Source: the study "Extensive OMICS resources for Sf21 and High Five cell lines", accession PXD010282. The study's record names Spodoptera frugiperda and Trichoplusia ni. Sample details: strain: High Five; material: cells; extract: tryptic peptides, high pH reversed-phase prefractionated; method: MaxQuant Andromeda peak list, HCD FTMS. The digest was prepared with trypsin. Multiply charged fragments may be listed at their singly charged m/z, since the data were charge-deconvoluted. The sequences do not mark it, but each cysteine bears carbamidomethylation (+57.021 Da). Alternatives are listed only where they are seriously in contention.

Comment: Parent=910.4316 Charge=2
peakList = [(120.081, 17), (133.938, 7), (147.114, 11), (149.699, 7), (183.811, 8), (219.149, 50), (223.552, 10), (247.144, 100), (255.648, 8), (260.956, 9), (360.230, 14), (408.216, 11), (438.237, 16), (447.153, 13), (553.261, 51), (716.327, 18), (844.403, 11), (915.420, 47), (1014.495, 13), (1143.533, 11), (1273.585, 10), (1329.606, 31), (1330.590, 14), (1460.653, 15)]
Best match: VFIMGEEVAQYDGAYK (0.99)
Mods: none
Molecular formula: C83H122N18O26S
Theoretical neutral mass: 1818.8498 Da
Mass error: -0.7 ppm
Matched intensity: 83%
Source protein: Pyruvate dehydrogenase E1 component subunit beta (LOC113496524, A0A7E5VTA1)
Residues: 53-68
Taxon: Trichoplusia ni
Order not fixed by the main ion series: V1-F2, G5-E6, G13-Y15
Peak annotations:
120.08  imm. F
147.11  y1
219.15  a2
247.14  b2
360.23  b3
438.24  y4
447.15  int(MGEE)
553.26  y5
716.33  y6
844.40  y7
915.42  y8
1014.50  y9
1143.53  y10
1329.61  y12
1460.65  y13